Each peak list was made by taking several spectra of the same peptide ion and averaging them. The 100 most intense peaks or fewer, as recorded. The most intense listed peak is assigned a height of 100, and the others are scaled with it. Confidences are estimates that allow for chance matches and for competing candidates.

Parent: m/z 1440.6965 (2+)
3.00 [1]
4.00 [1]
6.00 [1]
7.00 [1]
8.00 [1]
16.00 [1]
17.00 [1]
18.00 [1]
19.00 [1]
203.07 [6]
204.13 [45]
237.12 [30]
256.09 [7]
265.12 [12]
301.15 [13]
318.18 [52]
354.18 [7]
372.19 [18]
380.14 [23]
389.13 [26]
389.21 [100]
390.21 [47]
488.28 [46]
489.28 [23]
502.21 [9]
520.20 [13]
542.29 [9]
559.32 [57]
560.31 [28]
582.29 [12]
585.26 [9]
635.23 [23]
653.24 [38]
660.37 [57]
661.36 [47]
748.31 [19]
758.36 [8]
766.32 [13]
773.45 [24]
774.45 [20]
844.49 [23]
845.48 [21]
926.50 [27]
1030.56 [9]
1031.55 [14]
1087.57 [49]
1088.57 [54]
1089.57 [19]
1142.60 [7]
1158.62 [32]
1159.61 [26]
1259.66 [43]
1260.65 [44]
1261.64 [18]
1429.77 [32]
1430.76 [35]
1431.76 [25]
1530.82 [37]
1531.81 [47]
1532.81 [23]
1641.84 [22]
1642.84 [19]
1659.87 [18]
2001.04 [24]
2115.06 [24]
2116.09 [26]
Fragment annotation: 203.07 -> int. DS; 204.13 -> y2; 237.12 -> a2; 265.12 -> b2; 301.15 -> y3-NH3; 318.18 -> y3; 372.19 -> y4-NH3; 380.14 -> b3; 389.13 -> int. DSAD; 389.21 -> y4; 488.28 -> y5; 520.20 -> b5-H2O; 542.29 -> y6-NH3; 559.32 -> y6; 635.23 -> b6-H2O; 653.24 -> b6; 660.37 -> y7; 661.36 -> y7 iso1; 748.31 -> b7-H2O; 766.32 -> b7; 773.45 -> y8; 774.45 -> y8 iso1; 844.49 -> y9; 845.48 -> y9 iso1; 1030.56 -> y11; 1087.57 -> y12; 1088.57 -> y12 iso1; 1089.57 -> y12 iso2; 1158.62 -> y13; 1159.61 -> y13 iso1; 1259.66 -> y14; 1260.65 -> y14 iso1; 1261.64 -> y14 iso2; 1429.77 -> y16; 1430.76 -> y16 iso1; 1431.76 -> y16 iso2; 1530.82 -> y17; 1531.81 -> y17 iso1; 1532.81 -> y17 iso2; 1641.84 -> y18-NH3; 1642.84 -> y18-NH3 iso1; 2115.06 -> y23; 2116.09 -> y23 iso1
Likeliest peptide: TYDSADLN[Deamidated]GGNLQTGLTAGGEALTAVANGK, about even, 55%; alternatively TYDSADLNGGN[Deamidated]LQTGLTAGGEALTAVANGK, about even, 40%
Protein's organism: Escherichia coli

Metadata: Sampled organism(s): Escherichia coli. Fragmented using HCD.